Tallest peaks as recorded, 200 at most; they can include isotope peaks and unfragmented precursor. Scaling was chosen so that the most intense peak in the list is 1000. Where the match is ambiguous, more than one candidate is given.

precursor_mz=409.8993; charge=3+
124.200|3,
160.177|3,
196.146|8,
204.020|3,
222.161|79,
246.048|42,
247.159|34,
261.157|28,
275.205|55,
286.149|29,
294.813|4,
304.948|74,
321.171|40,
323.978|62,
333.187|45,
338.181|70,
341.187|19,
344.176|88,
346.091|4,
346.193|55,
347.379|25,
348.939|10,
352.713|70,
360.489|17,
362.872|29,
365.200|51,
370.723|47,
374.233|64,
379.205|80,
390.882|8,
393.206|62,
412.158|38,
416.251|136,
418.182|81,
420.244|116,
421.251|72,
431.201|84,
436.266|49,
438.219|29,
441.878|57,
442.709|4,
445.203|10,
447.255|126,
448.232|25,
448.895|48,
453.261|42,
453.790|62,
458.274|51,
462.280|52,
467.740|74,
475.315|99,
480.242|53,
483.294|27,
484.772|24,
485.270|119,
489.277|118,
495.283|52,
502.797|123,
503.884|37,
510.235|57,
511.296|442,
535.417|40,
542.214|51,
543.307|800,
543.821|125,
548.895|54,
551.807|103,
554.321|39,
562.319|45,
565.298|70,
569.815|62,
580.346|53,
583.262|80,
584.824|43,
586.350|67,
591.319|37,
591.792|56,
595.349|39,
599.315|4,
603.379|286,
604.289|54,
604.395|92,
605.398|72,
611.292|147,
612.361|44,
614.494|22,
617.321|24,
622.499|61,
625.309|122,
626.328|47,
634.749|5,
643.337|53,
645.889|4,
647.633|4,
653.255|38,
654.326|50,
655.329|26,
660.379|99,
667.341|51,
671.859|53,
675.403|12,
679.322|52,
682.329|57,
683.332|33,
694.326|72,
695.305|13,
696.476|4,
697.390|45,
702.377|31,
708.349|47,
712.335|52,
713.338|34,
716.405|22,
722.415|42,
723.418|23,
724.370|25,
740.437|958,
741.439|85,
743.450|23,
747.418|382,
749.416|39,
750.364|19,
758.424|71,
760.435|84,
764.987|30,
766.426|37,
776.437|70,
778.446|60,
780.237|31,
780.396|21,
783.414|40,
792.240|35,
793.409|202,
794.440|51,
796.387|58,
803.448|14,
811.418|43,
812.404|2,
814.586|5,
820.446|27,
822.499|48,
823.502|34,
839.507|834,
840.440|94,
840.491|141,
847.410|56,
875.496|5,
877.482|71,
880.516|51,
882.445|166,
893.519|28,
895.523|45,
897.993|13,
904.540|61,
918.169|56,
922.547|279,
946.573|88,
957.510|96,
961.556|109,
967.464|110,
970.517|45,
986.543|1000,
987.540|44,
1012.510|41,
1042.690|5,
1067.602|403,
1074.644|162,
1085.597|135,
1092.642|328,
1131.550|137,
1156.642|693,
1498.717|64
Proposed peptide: AAVM[Oxidation]VHQLSKK [very strong, 99%]
Formula: C53H94N16O15S | Theoretical neutral mass: 1226.6805 Da | Precursor error: -3.6 ppm | Intensity explained: 43% | Protein match: Catenin beta-1 (CTNNB1, P35222) | Position in protein: 171-181 | Organism: Homo sapiens
Fragment matches: 275.205 (y2); 370.723 (y6++); 379.205 (HQL internal); 475.315 (y4); 484.772 (y8-H2O++); 543.307 (y9++); 569.815 (y10-H2O++); 586.350 (y5-NH3); 603.379 (y5); 625.309 (b6); 740.437 (y6); 741.439 (y6 13C); 839.507 (y7); 922.547 (y8-CH4SO); 986.543 (y8); 987.540 (y8 13C); 1067.602 (y9-H2O); 1085.597 (y9); 1092.642 (y10-CH4SO); 1156.642 (y10)

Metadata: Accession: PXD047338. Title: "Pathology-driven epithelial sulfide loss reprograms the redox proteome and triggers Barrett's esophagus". Biological source: Homo sapiens. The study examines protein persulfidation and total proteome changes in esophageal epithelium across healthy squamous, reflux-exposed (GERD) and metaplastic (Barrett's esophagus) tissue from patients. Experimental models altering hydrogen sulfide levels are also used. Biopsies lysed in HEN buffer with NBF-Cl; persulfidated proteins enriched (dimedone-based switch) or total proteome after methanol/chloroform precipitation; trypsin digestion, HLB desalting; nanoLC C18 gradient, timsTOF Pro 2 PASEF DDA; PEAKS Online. Conditions of this sample: material: esophageal biopsy. Peptides were produced with trypsin as the protease. Tandem mass spectra were obtained on timsTOF Pro 2.